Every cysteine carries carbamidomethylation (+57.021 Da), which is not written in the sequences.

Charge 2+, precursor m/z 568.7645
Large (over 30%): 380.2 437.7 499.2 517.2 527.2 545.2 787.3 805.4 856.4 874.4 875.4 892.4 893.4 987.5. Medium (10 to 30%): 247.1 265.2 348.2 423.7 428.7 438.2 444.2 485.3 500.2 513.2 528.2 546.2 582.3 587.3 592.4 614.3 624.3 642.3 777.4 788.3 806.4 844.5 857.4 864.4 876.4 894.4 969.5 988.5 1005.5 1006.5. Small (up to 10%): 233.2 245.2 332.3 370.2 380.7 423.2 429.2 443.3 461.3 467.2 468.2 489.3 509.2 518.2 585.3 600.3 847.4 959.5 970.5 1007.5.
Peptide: EYDHPYSLL - 0.99
Calculated mass: 1135.5186 Da
Mass error: -3.6 ppm
From protein: ATP-dependent bile acid permease (YBT1, P32386)
Residues: 1616-1624
Organism: Saccharomyces cerevisiae
Measured neutral mass: 1135.514 Da
Specificity: one end was not made by the enzyme
Annotation: 245.2 = y2+ | 265.2 = a2+ | 332.3 = y3+ | 380.2 = a3+ | 527.2 = b4-H2O+ | 528.2 = b4-H2O+ isotope | 545.2 = b4+ | 546.2 = b4+ isotope | 592.4 = y5+ | 614.3 = a5+ | 624.3 = b5-H2O+ | 642.3 = b5+ | 777.4 = a6+ | 787.3 = b6-H2O+ | 788.3 = b6-H2O+ isotope | 805.4 = b6+ | 806.4 = b6+ isotope | 844.5 = y7+ | 864.4 = a7+ | 874.4 = b7-H2O+ | 875.4 = b7-H2O+ isotope | 892.4 = b7+ | 893.4 = b7+ isotope | 987.5 = b8-H2O+ | 988.5 = b8-H2O+ isotope | 1005.5 = b8+ | 1006.5 = b8+ isotope

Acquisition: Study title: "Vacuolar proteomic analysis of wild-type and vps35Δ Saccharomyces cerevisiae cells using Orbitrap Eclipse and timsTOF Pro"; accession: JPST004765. The sample was obtained from Saccharomyces cerevisiae. Recorded for this sample: strain: BY4741; material: isolated vacuoles; genotype: wild type; time: stationary phase. Peptides were generated by digestion with trypsin. Low-resolution MS/MS; allow 0.5 m/z on fragment masses.